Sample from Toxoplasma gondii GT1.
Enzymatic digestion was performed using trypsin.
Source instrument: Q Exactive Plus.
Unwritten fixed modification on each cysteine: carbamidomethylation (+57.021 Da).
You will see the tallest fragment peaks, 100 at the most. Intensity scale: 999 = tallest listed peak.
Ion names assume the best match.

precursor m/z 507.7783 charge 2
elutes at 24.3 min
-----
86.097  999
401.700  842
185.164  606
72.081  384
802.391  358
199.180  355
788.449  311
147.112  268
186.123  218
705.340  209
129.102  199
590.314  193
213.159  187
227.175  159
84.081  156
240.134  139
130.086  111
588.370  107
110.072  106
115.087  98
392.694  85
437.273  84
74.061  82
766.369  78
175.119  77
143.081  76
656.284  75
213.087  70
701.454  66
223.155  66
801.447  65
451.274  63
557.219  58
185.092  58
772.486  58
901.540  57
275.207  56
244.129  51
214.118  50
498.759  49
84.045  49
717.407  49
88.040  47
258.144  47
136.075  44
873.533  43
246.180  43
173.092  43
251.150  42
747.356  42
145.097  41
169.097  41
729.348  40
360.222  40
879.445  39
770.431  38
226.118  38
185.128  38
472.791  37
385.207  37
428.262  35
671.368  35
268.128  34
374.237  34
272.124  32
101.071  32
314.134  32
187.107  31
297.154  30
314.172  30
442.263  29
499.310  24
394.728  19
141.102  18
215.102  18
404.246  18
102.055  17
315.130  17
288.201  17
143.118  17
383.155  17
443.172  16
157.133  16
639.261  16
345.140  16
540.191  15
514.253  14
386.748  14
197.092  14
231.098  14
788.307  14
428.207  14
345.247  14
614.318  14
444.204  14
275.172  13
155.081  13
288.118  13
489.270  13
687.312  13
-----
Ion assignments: {"147.112": "y1", "246.180": "y2", "360.222": "y3", "489.270": "y4", "590.314": "y5", "705.340": "y6", "802.391": "y7", "401.700": "y7(2+)", "213.159": "b2", "129.102": "y1-H2O", "130.086": "y1-NH3", "392.694": "y7-H2O(2+)", "185.164": "a2", "185.092": "internal PD-CO", "186.123": "internal NV-CO", "213.087": "internal PD", "214.118": "internal NV", "231.098": "internal TE", "314.134": "internal PDT", "345.140": "internal TEN", "444.204": "internal TENV", "557.219": "internal PDTEN", "656.284": "internal PDTENV", "72.081": "Imm-V", "74.061": "Imm-T", "84.045": "Imm-E-H2O", "84.081": "Imm-K-NH3", "86.097": "Imm-L/I", "88.040": "Imm-D", "102.055": "Imm-E"}
Possible identities:
- VLPDTENVK (confidence 0.99)
Mods: none; Chemical formula: C44H75N11O16; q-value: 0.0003; Protein: Uncharacterized protein (TGGT1_209600, A0A125YSN2); Position in protein: 161-169; Species: Toxoplasma gondii; Measured neutral mass: 1013.542 Da